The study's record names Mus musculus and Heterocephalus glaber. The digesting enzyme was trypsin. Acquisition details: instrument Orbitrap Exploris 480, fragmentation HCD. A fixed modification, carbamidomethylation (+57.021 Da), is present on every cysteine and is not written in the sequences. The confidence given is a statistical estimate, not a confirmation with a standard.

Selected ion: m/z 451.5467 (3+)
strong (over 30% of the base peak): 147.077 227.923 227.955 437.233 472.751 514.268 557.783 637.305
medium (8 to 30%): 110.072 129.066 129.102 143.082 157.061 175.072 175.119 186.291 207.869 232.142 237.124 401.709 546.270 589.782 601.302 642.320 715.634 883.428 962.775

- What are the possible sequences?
  1) SSSM(ox)AAGLERN(deam)GR, 0.98

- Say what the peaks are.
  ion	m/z
internal-AG	129.066
internal-AA	143.082
a2+	147.077
b2-H2O+	157.061
b2+	175.072
y1+	175.119
y2+	232.142
y7++	401.709
y8++	437.233
y9++	472.751
y10-CH4SO++	514.268
y10++	546.270
y11-CH4SO++	557.783
y11++	589.782

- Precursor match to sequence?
  Compared with the calculated m/z (451.5456), the error amounts to +2.4 ppm.

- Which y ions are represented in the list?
  y1, y2, y7, y8, y9, y10 and y11.

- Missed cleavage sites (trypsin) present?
  The sequence shows 1: after R10.